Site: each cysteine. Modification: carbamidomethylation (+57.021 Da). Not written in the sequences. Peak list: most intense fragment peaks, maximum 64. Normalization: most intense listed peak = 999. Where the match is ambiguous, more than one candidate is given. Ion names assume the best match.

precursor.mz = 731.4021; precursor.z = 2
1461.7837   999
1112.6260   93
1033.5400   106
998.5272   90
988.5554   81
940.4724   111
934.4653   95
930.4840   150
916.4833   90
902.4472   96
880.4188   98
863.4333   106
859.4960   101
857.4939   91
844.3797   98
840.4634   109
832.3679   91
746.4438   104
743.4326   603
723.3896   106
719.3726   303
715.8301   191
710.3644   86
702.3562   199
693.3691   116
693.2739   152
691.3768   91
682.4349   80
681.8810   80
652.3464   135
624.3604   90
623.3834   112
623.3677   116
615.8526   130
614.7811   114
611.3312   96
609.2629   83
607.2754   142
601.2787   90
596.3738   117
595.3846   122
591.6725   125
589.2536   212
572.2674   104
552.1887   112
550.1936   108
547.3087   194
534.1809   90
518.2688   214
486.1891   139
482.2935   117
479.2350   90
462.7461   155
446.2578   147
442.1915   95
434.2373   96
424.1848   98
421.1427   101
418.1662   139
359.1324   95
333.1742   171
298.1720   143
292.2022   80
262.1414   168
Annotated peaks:
- y2, 262.1414
- y3, 333.1742
- y4, 446.2578
- y5, 547.3087
- y7, 743.4326
- y11²⁺, 623.3677
- b6, 719.3726
- b5-NH3, 589.2536
- b6-NH3, 702.3562
- b9-H2O, 998.5272
- a6, 691.3768
Assignment: TDFNKLPVTLADK (0.99)
Molecular formula: C66H108N16O21
Theoretical neutral mass: 1460.7875 Da
Species: Schizosaccharomyces pombe
Measured neutral mass: 1460.790 Da

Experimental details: Organism of origin: Schizosaccharomyces pombe 927. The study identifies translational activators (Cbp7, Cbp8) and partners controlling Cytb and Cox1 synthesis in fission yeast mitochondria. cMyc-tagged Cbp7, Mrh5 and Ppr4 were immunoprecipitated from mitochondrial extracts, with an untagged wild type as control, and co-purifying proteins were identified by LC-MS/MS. Experimental condition: material: mitochondria; extract: anti-cMyc immunoprecipitate. The proteins were cleaved with trypsin. MS used: timsTOF Pro.